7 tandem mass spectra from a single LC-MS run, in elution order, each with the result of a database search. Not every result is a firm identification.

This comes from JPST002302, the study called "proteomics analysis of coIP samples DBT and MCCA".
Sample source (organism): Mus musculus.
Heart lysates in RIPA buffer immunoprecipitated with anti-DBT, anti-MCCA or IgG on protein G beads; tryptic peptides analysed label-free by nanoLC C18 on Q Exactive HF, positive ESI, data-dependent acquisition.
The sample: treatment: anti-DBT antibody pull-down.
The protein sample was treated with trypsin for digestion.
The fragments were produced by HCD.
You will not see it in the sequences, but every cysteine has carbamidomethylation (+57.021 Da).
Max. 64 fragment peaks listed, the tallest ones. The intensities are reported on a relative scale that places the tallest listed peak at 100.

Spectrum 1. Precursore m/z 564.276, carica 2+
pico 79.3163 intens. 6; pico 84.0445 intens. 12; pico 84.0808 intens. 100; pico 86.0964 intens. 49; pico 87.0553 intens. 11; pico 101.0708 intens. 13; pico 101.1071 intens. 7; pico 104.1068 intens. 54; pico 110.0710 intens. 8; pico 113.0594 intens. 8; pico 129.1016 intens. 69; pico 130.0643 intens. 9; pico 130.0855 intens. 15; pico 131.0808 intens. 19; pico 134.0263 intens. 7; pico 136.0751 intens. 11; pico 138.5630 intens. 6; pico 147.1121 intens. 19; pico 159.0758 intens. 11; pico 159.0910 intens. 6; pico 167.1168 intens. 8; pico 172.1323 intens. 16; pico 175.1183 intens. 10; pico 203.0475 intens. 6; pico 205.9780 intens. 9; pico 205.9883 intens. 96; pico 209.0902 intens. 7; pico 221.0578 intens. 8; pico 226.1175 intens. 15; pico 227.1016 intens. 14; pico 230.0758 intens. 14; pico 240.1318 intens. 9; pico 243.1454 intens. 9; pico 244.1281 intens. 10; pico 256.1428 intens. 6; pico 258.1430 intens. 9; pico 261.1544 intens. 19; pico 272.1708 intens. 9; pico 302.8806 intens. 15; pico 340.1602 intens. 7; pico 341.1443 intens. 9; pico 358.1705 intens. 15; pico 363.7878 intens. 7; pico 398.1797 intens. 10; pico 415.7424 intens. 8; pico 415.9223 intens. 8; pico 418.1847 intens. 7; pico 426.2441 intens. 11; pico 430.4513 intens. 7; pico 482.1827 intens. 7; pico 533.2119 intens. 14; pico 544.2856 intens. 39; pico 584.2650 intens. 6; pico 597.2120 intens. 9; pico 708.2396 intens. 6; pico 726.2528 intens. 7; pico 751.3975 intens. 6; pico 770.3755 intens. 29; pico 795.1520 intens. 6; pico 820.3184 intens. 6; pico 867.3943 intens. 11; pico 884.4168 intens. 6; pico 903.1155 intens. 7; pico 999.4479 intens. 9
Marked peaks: 84.04 -> E-H2O immonium | 84.08 -> K-NH3 immonium | 87.06 -> N immonium | 101.11 -> a1 | 129.10 -> y1-H2O | 130.09 -> y1-NH3 | 147.11 -> y1 | 159.09 -> W immonium | 226.12 -> b2-H2O | 227.10 -> b2-NH3 | 243.15 -> y2-H2O | 244.13 -> b2 | 261.15 -> y2 | 340.16 -> b3-H2O | 341.14 -> b3-NH3 | 358.17 -> b3 | 398.18 -> int PWN | 544.29 -> y4 | 584.27 -> b5 | 770.38 -> y6 | 867.39 -> b7 | 884.42 -> y7 | 999.45 -> y8
Suggested sequence: KN(deam)NPEPWNK
Probability: 0.95
Explained intensity: 45%; Cleavages seen: 6 of 8; Protein match: Cytochrome c oxidase subunit NDUFA4 (Ndufa4, Q62425); Position in protein: 48-56; Protein's organism: Mus musculus; Order not fixed by the main ion series: P4-E5, P6-W7

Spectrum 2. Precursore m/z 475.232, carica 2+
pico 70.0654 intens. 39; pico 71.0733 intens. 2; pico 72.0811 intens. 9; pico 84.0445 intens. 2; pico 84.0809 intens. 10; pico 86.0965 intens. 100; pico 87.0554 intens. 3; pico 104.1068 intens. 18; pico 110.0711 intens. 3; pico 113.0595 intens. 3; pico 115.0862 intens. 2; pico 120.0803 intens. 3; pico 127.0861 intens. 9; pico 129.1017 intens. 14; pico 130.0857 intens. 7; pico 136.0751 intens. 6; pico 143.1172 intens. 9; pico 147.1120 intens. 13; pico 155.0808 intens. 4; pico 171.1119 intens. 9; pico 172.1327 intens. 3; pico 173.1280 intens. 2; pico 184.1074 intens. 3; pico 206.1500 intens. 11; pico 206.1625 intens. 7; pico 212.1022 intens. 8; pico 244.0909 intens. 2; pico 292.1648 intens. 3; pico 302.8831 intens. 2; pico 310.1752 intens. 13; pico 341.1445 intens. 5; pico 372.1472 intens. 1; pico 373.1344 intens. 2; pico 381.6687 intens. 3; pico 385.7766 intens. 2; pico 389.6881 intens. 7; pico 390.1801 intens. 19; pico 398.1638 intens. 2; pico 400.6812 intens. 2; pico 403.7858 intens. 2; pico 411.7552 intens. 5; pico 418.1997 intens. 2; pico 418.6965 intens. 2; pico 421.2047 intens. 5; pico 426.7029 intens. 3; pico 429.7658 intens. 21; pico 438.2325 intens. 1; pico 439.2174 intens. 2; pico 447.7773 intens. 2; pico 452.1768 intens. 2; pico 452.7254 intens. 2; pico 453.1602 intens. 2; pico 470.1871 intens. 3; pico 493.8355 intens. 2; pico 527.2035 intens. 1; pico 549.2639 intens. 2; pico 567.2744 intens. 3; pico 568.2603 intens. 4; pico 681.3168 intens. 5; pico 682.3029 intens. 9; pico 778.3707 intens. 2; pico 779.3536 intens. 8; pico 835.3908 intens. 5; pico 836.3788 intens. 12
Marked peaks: 70.07 -> P immonium | 84.04 -> E-H2O immonium | 84.08 -> K-NH3 immonium | 86.10 -> L/I immonium | 127.09 -> int GP-CO | 129.10 -> y1-H2O | 130.09 -> y1-NH3 | 136.08 -> Y immonium | 143.12 -> a2 | 147.11 -> y1 | 155.08 -> int GP | 171.11 -> b2 | 292.16 -> y2-H2O | 310.18 -> y2 | 373.13 -> int N(deam)EQ | 381.67 -> y6-NH3²⁺ | 390.18 -> y6²⁺ | 421.20 -> y3-NH3 | 438.23 -> y3 | 470.19 -> int PN(deam)EQ | 549.26 -> y4-H2O | 567.27 -> y4 | 682.30 -> y5 | 779.35 -> y6 | 836.38 -> y7
Suggested sequence: LGPN(deam)EQYK
Probability: 0.85
Also possible: LGPNEQ(deam)YK (0.10)
Explained intensity: 66%; Cleavages seen: 7 of 7; Protein match: Cytochrome c oxidase subunit NDUFA4 (Ndufa4, Q62425); Position in protein: 57-64; Protein's organism: Mus musculus; Order not fixed by the main ion series: none

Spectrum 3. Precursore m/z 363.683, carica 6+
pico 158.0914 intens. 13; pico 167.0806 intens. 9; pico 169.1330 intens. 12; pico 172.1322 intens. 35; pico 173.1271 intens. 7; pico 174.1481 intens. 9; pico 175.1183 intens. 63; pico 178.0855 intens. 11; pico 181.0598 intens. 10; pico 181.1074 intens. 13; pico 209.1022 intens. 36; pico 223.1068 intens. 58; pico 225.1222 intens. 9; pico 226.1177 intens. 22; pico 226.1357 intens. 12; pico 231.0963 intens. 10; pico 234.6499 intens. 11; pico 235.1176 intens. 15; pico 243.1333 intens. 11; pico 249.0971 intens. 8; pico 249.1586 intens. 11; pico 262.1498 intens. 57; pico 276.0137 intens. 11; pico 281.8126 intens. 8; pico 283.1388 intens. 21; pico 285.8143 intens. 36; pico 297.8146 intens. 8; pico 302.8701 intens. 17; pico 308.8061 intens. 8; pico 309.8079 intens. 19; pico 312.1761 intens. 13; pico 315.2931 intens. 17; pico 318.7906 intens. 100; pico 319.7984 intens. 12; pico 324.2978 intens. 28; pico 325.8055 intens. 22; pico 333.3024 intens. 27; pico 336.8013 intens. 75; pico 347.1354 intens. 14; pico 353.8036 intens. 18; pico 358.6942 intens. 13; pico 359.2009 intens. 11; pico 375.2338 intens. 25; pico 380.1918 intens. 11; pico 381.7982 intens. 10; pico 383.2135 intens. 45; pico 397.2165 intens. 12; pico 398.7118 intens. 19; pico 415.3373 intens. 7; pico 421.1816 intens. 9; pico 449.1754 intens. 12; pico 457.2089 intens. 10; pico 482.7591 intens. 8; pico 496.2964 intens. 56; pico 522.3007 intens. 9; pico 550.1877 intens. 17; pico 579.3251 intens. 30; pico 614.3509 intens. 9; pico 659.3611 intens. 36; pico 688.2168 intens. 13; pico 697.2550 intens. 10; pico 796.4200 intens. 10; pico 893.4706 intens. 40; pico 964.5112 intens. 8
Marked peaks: 158.09 -> y1-NH3 | 175.12 -> y1 | 283.14 -> b3-NH3 | 312.18 -> y2 | 380.19 -> b4-NH3 | 383.21 -> y3 | 397.22 -> b4 | 398.71 -> y6²⁺ | 482.76 -> y8²⁺ | 659.36 -> y5 | 796.42 -> y6 | 893.47 -> y7 | 964.51 -> y8
Suggested sequence: GNKPVSYEEAHAPHYIAHR with an M+1 precursor
Probability: 0.99
Explained intensity: 23%; Cleavages seen: 8 of 18; Protein match: Small ribosomal subunit protein uS3m (Mrps24, Q9CQV5); Position in protein: 47-65; Protein's organism: Mus musculus; Order not fixed by the main ion series: G1-P4, V5-H11, Y15-I16

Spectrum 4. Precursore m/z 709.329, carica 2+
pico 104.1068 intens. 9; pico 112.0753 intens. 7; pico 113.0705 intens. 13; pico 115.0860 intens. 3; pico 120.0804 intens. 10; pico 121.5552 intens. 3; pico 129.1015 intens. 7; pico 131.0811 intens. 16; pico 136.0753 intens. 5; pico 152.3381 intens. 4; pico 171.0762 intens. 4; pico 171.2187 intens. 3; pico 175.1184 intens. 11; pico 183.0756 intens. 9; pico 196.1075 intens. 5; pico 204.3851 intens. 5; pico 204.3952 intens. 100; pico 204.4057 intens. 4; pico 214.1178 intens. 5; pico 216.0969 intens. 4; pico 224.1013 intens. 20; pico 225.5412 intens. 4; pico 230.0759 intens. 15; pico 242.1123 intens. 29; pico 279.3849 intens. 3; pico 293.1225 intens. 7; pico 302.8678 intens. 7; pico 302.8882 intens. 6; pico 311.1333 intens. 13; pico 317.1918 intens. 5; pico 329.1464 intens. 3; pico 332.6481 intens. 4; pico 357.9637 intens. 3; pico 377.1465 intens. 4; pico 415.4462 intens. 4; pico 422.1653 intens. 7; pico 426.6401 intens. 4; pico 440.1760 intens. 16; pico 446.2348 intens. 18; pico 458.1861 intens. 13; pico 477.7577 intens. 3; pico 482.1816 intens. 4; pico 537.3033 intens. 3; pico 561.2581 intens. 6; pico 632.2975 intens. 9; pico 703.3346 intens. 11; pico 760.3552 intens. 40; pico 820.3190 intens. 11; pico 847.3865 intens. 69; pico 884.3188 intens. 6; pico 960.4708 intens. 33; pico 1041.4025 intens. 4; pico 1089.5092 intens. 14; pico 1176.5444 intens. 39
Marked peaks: 175.12 -> y1 | 214.12 -> a2 | 216.10 -> int QS | 224.10 -> b2-H2O | 242.11 -> b2 | 311.13 -> b3-H2O | 317.19 -> y3 | 329.15 -> b3 | 440.18 -> b4-H2O | 446.23 -> y4 | 458.19 -> b4 | 561.26 -> y5 | 632.30 -> y6 | 703.33 -> y7 | 760.36 -> y8 | 847.39 -> y9 | 960.47 -> y10 | 1089.51 -> y11 | 1176.54 -> y12
Suggested sequence: (ac)-AQSELSGAADEAAR
Probability: 0.85
Explained intensity: 54%; Cleavages seen: 11 of 13; Protein match: ATP synthase F(1) complex subunit delta, mitochondrial (Atp5f1d, Q9D3D9); Position in protein: 137-150; Protein's organism: Mus musculus; Order not fixed by the main ion series: A1-Q2

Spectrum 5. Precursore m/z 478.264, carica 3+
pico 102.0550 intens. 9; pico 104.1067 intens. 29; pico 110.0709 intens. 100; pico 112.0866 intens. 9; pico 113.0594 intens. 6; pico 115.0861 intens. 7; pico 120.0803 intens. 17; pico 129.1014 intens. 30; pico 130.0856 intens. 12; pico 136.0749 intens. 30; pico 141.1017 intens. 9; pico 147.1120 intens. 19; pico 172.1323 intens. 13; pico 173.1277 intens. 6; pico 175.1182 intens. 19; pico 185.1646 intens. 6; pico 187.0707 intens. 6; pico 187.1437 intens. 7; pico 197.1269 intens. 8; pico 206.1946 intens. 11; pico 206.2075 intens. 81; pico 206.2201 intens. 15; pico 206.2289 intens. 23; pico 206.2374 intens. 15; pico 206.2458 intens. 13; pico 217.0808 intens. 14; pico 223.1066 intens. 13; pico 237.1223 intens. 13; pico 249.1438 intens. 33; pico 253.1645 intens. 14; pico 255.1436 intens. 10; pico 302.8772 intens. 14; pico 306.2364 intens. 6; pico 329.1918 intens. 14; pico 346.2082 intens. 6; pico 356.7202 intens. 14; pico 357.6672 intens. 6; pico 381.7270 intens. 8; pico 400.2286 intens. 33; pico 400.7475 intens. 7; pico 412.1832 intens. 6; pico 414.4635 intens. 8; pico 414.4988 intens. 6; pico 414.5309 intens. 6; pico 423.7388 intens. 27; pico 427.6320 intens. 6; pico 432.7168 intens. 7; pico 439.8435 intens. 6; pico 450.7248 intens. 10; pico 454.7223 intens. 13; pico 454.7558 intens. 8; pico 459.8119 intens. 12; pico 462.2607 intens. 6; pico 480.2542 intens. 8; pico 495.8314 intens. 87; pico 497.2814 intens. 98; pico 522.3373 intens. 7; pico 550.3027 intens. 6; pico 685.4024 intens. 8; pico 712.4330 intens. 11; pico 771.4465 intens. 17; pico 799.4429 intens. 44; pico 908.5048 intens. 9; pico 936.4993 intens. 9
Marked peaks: 110.07 -> H immonium | 112.09 -> R-NH3 immonium | 136.07 -> Y immonium | 175.12 -> y1 | 249.14 -> y5²⁺ | 255.14 -> y2-NH3 | 329.19 -> y3 | 400.23 -> y4 | 480.25 -> y5-NH3 | 497.28 -> y5 | 522.34 -> b4 | 685.40 -> b5 | 771.45 -> a6 | 799.44 -> b6 | 908.50 -> a7 | 936.50 -> b7
Suggested sequence: (ac)-LRPLYNHPAGPR
Probability: 0.25

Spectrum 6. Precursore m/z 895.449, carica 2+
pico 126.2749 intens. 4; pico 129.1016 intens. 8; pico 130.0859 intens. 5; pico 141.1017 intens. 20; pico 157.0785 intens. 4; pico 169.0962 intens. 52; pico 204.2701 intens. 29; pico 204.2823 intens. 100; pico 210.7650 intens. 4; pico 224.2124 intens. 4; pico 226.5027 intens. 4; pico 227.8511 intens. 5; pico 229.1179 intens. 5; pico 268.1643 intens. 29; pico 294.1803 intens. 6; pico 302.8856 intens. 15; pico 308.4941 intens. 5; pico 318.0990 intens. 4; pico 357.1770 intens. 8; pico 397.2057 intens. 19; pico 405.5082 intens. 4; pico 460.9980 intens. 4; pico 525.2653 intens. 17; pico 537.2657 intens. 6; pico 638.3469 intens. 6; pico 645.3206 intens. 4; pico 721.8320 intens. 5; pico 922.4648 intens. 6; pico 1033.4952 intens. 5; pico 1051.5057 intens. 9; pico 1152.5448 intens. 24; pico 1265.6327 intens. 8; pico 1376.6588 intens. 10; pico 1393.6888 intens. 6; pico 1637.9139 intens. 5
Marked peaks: 129.10 -> y1-H2O | 130.09 -> y1-NH3 | 141.10 -> a2 | 169.10 -> b2 | 229.12 -> int VE | 268.16 -> b3 | 294.18 -> y2 | 357.18 -> int VEQ | 397.21 -> b4 | 525.27 -> b5 | 537.27 -> y4 | 638.35 -> b6 | 922.46 -> y7 | 1033.50 -> y8-H2O | 1051.51 -> y8 | 1152.54 -> y9 | 1265.63 -> y10 | 1376.66 -> y11-NH3 | 1393.69 -> y11
Suggested sequence: (+26)-AAVEQLTEEQKNEFK
Probability: 0.90
Explained intensity: 56%; Cleavages seen: 9 of 14; Protein match: Troponin C, slow skeletal and cardiac muscles (Tnnc1, P19123); Position in protein: 7-21; Protein's organism: Mus musculus; Order not fixed by the main ion series: A1-A2, E9-K11, N12-E13, F14-K15

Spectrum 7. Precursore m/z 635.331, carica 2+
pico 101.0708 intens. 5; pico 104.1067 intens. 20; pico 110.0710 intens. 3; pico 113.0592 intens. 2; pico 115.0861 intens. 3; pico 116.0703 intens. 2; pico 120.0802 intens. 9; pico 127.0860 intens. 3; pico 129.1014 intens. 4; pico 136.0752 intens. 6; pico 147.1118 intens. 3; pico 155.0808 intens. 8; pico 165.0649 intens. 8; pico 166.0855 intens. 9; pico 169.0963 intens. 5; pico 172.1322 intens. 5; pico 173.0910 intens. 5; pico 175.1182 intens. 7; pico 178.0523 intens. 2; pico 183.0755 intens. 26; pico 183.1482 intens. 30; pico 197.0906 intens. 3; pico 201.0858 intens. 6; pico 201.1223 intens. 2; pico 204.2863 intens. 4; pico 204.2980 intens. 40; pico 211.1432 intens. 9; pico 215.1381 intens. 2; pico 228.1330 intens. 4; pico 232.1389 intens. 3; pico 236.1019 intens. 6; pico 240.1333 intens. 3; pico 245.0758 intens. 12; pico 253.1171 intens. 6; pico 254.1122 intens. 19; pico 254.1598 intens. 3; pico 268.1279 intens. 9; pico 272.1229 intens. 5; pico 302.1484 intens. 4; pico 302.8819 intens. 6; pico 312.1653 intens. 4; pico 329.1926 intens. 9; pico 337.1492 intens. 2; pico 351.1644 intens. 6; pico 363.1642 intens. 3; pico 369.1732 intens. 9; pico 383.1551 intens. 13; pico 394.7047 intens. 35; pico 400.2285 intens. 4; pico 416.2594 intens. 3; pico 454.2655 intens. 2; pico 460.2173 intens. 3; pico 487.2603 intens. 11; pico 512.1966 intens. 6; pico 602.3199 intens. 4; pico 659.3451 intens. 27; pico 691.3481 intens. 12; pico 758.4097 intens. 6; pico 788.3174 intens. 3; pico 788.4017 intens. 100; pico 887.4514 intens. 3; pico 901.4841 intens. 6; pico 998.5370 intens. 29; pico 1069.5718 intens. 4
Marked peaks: 120.08 -> F immonium | 127.09 -> int PG-CO | 155.08 -> int PG | 169.10 -> int AP | 173.09 -> a2 | 175.12 -> y1 | 183.08 -> b2-H2O | 183.15 -> int PL-CO | 201.09 -> b2 | 211.14 -> int PL | 232.14 -> y2 | 254.11 -> b3-H2O | 272.12 -> b3 | 302.15 -> int PGF | 312.17 -> y3-NH3 | 329.19 -> y3 | 351.16 -> b4-H2O | 363.16 -> int GFSA | 369.17 -> b4 | 394.70 -> y8²⁺ | 400.23 -> y4 | 460.22 -> int PGFSA | 487.26 -> y5 | 691.35 -> y7 | 788.40 -> y8 | 901.48 -> y9 | 998.54 -> y10 | 1069.57 -> y11
Suggested sequence: (ac)-ASAPLPGFSAPGR
Probability: 0.85
Explained intensity: 61%; Cleavages seen: 10 of 12; Protein match: Heat shock protein beta-6 (Hspb6, Q5EBG6); Position in protein: 15-27; Protein's organism: Mus musculus; Order not fixed by the main ion series: A1-S2, G7-F8